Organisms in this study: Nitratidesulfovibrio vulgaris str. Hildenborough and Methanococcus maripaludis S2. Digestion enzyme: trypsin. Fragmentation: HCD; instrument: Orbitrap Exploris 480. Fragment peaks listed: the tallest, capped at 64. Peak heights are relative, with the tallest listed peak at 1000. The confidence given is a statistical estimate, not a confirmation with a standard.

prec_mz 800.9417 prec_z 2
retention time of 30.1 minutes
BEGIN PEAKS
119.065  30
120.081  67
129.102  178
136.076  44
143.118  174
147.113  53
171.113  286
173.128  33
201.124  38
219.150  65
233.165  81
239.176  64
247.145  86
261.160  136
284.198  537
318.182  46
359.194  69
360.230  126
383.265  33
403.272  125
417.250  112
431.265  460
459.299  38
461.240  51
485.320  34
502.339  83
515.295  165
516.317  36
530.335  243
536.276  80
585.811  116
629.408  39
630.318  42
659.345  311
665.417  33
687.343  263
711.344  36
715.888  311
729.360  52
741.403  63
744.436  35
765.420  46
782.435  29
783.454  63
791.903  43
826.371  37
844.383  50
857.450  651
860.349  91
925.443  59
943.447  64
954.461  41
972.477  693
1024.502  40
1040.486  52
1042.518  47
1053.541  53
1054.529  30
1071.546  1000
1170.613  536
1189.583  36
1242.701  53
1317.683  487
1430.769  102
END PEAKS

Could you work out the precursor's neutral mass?
M = (m/z − 1.00728) × 2 = 1599.869 Da.

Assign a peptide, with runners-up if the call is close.
* AVIFVVDGLGDRPDK [confident]

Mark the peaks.
| m/z | ion |
|---|---|
| 147.11 | y1 |
| 359.19 | y3 |
| 515.30 | y4 |
| 630.32 | y5 |
| 687.34 | y6 |
| 857.45 | y8 |
| 972.48 | y9 |
| 1071.55 | y10 |
| 536.28 | y10++ |
| 1170.61 | y11 |
| 585.81 | y11++ |
| 1317.68 | y12 |
| 659.35 | y12++ |
| 1430.77 | y13 |
| 715.89 | y13++ |
| 765.42 | y14++ |
| 171.11 | b2 |
| 284.20 | b3 |
| 431.27 | b4 |
| 530.34 | b5 |
| 629.41 | b6 |
| 744.44 | b7 |
| 129.10 | y1-H2O |
| 954.46 | y9-H2O |
| 1053.54 | y10-H2O |
| 1054.53 | y10-NH3 |
| 143.12 | a2 |
| 403.27 | a4 |
| 502.34 | a5 |
| 219.15 | internal FV-CO |
| 233.17 | internal IF-CO |
| 247.15 | internal FV |
| 261.16 | internal IF |
| 360.23 | internal VIF |
| 459.30 | internal VIFV |
| 461.24 | internal FVVD |
| 120.08 | immonium F |

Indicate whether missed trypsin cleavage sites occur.
There are none.

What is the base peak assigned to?
Ion y10 is the peak at m/z 1071.546: the last 10 residues (VDGLGDRPDK), charge 1+.

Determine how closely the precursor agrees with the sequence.
Theoretical m/z 800.9383; mass error +4.2 ppm.

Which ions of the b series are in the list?
b2, b3, b4, b5, b6 and b7.